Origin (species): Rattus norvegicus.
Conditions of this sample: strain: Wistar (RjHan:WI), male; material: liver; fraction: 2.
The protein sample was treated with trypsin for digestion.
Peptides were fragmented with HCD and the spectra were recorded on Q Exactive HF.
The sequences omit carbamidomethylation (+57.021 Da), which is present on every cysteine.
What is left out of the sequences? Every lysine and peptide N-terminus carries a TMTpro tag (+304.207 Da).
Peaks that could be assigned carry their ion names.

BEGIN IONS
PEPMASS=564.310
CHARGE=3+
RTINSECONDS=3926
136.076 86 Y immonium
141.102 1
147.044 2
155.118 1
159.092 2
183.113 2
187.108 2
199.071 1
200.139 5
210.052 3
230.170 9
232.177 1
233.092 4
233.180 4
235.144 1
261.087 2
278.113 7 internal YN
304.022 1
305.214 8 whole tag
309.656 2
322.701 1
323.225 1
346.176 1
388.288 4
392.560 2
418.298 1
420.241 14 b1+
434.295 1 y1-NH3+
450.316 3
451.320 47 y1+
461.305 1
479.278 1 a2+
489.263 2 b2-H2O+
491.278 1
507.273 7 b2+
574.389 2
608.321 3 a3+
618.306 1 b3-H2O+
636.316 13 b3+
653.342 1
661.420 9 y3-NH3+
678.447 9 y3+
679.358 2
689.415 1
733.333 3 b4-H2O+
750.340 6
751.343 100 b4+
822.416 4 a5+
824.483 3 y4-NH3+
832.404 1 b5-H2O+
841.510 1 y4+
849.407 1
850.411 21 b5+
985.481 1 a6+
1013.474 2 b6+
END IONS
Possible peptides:
* DSEDVYNLK (prob. 99%)
Elemental formula: C62[13C]14H121N13[15N]4O25 | Explained intensity: 82% | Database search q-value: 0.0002 | Order not fixed by the main ion series: N7-L8